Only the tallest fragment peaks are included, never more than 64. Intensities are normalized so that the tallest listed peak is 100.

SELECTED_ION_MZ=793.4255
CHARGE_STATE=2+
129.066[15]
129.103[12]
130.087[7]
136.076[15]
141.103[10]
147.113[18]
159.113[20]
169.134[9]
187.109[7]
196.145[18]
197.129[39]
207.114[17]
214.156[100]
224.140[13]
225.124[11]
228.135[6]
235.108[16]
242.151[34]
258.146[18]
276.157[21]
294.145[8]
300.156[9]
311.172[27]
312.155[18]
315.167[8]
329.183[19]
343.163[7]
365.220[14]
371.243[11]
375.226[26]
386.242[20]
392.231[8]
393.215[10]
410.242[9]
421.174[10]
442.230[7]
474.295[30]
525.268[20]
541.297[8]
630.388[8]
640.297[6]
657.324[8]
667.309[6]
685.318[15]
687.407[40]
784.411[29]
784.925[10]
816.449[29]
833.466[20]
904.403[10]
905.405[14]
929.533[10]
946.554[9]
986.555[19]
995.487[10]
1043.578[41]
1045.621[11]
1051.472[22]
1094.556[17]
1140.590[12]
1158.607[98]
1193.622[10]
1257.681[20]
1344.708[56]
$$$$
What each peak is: y1 147.113, y2 276.157, y3 375.226, y4 474.295, y6 630.388, y7 687.407, y8 816.449, y9 929.533, y10 986.555, y11 1043.578, y12 1158.607, y13 1257.681, y14 1344.708, b2 242.151, b3 329.183, b7 657.324, y1-H2O 129.103, y1-NH3 130.087, y2-H2O 258.146, y12-H2O 1140.590, b2-H2O 224.140, b2-NH3 225.124, b3-H2O 311.172, b3-NH3 312.155, b4-H2O 410.242, b5-H2O 525.268, b7-NH3 640.297, b11-H2O 995.487, b12-H2O 1094.556, b13-H2O 1193.622, a2 214.156, SV-CO internal 159.113, SV internal 187.109, GGL internal 228.135, GLE internal 300.156, N[Deamidated]GGL internal 343.163
Proposed peptide: QISVN[Deamidated]GGLEGGVVVEK (confident)
Mods: deamidation on N5
Formula: C68H116N18O25
Mass error: +0.3 ppm
Intensity explained: 68%
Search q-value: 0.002
Protein: Chaperonin GroEL (groL1, A0ABY3Z162)
Location: 450-465
Observed mass: 1584.836 Da

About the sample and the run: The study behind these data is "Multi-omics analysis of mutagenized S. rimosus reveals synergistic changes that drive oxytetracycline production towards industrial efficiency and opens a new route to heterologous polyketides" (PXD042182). The sample comes from Streptomyces rimosus subsp. rimosus. The sample: material: cells. The peptides come from proteins digested with trypsin. The data come from Q Exactive HF. Where isotope peaks gave a fragment's charge, it was converted to its singly charged m/z.